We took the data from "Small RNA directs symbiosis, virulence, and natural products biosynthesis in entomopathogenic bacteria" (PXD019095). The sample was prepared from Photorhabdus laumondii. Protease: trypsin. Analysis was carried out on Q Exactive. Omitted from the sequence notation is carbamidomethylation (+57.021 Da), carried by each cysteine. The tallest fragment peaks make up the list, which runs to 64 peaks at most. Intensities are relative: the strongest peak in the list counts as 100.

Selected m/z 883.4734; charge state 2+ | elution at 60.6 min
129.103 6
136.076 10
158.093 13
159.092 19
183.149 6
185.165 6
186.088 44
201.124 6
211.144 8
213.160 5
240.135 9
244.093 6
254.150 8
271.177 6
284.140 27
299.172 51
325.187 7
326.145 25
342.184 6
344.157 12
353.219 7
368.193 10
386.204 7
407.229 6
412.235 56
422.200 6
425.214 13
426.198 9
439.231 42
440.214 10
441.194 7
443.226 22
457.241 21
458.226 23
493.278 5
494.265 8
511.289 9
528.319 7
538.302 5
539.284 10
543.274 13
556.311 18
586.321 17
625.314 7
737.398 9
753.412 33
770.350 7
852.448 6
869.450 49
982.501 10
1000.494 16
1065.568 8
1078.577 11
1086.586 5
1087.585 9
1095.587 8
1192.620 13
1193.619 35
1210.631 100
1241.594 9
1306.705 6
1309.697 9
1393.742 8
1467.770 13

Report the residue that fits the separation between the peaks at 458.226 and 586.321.
The two peaks differ by 128.095; this matches lysine (K), residue mass 128.095.

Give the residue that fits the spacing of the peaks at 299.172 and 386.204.
Gap of 87.032 observed, consistent with residue mass 87.032 for serine (S).

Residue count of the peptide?
16 residues in total.

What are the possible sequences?
  NAISAVPIMPWKPVEN (prob. 99%)

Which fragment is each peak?
158.093: a2, 159.092: imm(W), 183.149: int PI-CO, 186.088: b2, 201.124: int IS, 211.144: int PI, 244.093: y2-H2O, 271.177: a3, 284.140: int PW, 299.172: b3, 342.184: int PIM, 368.193: b4-H2O, 386.204: b4, 412.235: int PWK, 439.231: b5-H2O, 440.214: b5-NH3, 441.194: y4-NH3, 457.241: b5, 458.226: y4, 528.319: a6, 538.302: b6-H2O, 539.284: b6-NH3, 543.274: int MPWK, 556.311: b6, 586.321: y5, 625.314: int PIMPW, 737.398: int PWKPVE, 753.412: int PIMPWK, 869.450: y7, 1000.494: y8, 1192.620: y10-H2O, 1210.631: y10, 1309.697: y11, 1467.770: y13

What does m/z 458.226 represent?
The annotation at m/z 458.226 is y4, which stands for the last 4 residues (PVEN), charge 1+.

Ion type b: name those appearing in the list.
b2, b3, b4, b5 and b6.

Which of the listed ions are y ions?
y4, y5, y7, y8, y10, y11 and y13.

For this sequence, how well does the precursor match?
The deviation from the calculated m/z of 883.4689 is +5.1 ppm.